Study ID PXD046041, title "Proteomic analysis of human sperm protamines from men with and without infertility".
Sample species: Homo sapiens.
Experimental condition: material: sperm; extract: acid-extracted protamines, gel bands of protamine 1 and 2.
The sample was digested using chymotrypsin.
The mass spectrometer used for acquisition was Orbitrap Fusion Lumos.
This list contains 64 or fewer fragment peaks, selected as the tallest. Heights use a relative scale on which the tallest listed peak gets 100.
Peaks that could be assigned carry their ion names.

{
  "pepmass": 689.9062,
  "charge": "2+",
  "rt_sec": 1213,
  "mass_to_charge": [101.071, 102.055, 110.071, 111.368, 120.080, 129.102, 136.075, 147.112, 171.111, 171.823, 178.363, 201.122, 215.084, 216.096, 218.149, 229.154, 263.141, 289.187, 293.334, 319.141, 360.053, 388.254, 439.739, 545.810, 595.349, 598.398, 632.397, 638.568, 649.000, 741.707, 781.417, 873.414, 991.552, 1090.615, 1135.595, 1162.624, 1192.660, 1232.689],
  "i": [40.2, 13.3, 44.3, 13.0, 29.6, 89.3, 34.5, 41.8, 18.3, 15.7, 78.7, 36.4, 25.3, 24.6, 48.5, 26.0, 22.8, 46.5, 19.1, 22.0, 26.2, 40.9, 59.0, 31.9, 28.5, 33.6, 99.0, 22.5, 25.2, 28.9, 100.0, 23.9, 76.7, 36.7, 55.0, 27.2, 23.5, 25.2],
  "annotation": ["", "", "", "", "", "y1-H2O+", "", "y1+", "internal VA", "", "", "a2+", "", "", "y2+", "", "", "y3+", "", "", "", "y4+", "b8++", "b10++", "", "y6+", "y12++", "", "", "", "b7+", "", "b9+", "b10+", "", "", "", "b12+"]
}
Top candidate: DLRPDAIPIVAAK
How sure: 0.99
Modifications: none | Calculated mass: 1377.7980 Da | Cleavages seen: 7 of 12 | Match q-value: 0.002 | From protein: Nebulin (NEB, P20929) | Taxon: Homo sapiens | Precursor neutral mass: 1377.798 Da